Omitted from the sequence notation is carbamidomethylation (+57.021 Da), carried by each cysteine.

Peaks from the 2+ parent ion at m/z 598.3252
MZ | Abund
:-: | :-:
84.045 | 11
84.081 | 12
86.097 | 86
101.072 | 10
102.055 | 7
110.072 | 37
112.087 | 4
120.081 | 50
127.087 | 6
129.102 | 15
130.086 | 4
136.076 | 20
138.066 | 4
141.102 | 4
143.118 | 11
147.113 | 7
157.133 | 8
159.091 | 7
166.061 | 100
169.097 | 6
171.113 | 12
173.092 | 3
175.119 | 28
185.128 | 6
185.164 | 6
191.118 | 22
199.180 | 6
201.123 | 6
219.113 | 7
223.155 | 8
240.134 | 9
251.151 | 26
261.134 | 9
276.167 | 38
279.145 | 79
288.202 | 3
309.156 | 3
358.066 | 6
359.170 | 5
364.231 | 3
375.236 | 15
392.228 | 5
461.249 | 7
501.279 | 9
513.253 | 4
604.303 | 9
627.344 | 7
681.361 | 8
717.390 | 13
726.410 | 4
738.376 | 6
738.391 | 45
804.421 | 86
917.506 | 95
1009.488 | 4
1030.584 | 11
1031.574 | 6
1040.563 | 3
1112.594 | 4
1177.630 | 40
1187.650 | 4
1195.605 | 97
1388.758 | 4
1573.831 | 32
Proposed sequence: [Formyl]-HIISINDLSR
Probability: 85%
Runners-up: nothing close
Calculated mass: 1194.6357 Da
Explained intensity: 51%
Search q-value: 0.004
Order not fixed by the main ion series: N6-D7, L8-S9
Ion assignments: y1 175.12; y3 375.24; y5 604.30; y6 717.39; y7 804.42; y8 917.51; y9 1030.58; b1 166.06; b2 279.15; b3 392.23; b2-H2O 261.13; b4-H2O 461.25; a1 138.07; a2 251.15; a3 364.23; internal-IS 201.12; L/I immonium 86.10; H immonium 110.07; R-NH3 immonium 112.09

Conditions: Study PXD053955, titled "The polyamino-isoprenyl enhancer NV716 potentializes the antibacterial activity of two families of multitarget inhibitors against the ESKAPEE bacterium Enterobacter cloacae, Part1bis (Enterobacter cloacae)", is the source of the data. Material from Enterobacter cloacae was analysed. The sample: strain: ATCC 23355; material: cell lysate; extract: streptavidin enrichment of click-labelled proteins. Proteolytic enzyme: trypsin. For these measurements the instrument was Q Exactive Plus. Peaks come from MaxQuant's processed lists, in which most multiply charged fragments are given as 1+.